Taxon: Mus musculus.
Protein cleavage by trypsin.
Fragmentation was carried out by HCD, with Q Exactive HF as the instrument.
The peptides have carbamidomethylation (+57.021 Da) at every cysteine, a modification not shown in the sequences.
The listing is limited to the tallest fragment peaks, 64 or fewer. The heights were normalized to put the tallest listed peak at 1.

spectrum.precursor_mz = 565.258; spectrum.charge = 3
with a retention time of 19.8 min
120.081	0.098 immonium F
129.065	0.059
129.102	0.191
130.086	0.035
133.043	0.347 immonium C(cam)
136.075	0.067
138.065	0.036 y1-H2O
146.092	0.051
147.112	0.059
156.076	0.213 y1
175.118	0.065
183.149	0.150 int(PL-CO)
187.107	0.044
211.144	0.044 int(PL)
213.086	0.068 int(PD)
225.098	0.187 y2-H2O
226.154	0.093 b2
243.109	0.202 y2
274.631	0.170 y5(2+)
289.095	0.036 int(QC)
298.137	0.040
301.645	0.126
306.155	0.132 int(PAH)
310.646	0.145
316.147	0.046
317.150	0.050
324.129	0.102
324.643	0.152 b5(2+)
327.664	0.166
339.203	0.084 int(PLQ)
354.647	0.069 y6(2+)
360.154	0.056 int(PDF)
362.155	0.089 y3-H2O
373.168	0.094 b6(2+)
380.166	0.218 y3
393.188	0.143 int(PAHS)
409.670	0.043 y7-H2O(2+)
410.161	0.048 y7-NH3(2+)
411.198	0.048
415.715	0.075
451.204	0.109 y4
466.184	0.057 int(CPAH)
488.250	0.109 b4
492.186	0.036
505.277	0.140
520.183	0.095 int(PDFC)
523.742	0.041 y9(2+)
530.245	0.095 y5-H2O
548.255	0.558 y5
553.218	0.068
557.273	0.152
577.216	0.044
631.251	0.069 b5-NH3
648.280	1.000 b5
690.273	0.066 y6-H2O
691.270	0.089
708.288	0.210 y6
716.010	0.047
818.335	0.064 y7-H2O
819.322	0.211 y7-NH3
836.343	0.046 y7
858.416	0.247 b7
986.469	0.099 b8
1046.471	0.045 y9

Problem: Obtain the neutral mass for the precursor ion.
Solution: Mass (neutral) 1692.752 Da, computed as (m/z − 1.00728) × 3.

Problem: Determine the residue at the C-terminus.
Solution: Histidine, H.

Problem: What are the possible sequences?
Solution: KPDFCPLQCPAHSH [99%]

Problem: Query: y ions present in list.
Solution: y1, y2, y3, y4, y5, y6, y7 and y9.